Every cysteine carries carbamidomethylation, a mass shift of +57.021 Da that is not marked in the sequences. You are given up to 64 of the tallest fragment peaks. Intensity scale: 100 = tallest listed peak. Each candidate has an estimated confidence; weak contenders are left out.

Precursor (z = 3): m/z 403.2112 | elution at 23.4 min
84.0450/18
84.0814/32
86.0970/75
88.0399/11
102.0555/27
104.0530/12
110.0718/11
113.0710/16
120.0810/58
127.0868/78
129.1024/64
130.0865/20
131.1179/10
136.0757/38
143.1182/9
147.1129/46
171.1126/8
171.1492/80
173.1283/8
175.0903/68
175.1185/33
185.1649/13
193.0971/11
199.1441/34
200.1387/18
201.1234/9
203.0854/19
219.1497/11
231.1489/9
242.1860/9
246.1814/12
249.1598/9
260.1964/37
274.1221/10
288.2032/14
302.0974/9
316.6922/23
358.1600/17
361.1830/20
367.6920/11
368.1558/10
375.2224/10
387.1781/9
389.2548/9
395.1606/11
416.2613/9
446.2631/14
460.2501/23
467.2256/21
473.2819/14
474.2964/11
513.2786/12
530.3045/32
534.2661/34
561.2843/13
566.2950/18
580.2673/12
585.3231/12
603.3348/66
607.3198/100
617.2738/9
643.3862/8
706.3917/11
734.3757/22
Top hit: KIFEEDADLK
P(correct): 0.99
PTMs: none; Calculated monoisotopic mass: 1206.6132 Da; Explained intensity: 29%; Taxon: Psylliodes chrysocephalus; Observed mass: 1206.612 Da; Order not fixed by the main ion series: K1-I2
Ions assigned:
imm. L/I 86.10
y1-H2O 129.10
imm. F 120.08
y1 147.11
y2 260.20
imm. K-NH3 84.08
imm. E 102.06
y1-NH3 130.09
imm. E-H2O 84.05
y4 446.26
y5 561.28
imm. D 88.04
y3 375.22
b2 242.19
b3 389.25

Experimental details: Source species: Psylliodes chrysocephalus. Conditions of this sample: material: whole body, adult females (pool of 4). Proteolysis was carried out with trypsin. The instrument in this experiment was Q Exactive; ions were fragmented by HCD.